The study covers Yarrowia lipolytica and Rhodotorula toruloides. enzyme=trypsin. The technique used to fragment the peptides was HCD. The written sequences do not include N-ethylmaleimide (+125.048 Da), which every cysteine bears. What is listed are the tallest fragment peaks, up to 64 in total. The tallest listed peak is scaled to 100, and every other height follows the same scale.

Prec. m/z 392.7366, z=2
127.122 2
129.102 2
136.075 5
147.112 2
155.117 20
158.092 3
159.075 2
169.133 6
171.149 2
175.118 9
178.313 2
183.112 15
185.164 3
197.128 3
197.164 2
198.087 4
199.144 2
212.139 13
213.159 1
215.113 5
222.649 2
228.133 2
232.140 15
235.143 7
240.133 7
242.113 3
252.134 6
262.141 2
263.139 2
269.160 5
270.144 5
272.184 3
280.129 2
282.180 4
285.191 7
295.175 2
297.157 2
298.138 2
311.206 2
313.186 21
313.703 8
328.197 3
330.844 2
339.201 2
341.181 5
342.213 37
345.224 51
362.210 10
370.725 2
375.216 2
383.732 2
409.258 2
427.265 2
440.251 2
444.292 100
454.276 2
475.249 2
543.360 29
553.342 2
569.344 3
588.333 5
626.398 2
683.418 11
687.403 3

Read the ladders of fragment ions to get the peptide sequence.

The precursor's neutral mass is 783.459 Da, given m/z 392.7366 and charge 2+.

Starting from water plus a proton (19.018), the y series reads from the C-terminus:
y1 175.118: +156.100 = R
y2 232.140: +57.022 = G
y3 345.224: +113.084 = L/I
y4 444.292: +99.068 = V
y5 543.360: +99.068 = V
y6 626.398: +83.038 = T(-18.01)
y7 683.418: +57.020 = G
Beyond the last y ion, up to the whole peptide (MH+): 101.05 = T

b ladder, read from the N-terminal end, beginning with a proton (1.007):
b2 159.075: +158.068 = tentatively A + S, or G + T, order unknown
b3 242.113: +83.038 = T(-18.01)
b4 341.181: +99.068 = V
b5 440.251: +99.070 = V
MH+ minus water minus the last b ion: 326.20 = residues left unassigned

This spectrum was matched to TGT[Dehydrated]VVLGR, which has a computed mass of 783.460 Da. The steps do not tell L from I, so the letters chosen there are not shown by the ladders.

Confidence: fairly confident, 90%
Fragment matches:
175.118: y1
232.140: y2
345.224: y3
444.292: y4
222.649: y4 2+
543.360: y5
272.184: y5 2+
626.398: y6
313.703: y6 2+
683.418: y7
342.213: y7 2+
159.075: b2
242.113: b3
341.181: b4
440.251: b5
158.092: y1-NH3
215.113: y2-NH3
328.197: y3-NH3
427.265: y4-NH3
313.186: a4
383.732: parent-H2O 2+
155.117: int(T[Dehydrated]V-CO)
171.149: int(VV-CO)
183.112: int(T[Dehydrated]V)
185.164: int(VL-CO)
199.144: int(VV)
213.159: int(VL)
240.133: int(GT[Dehydrated]V)
282.180: int(T[Dehydrated]VV)
339.201: int(GT[Dehydrated]VV)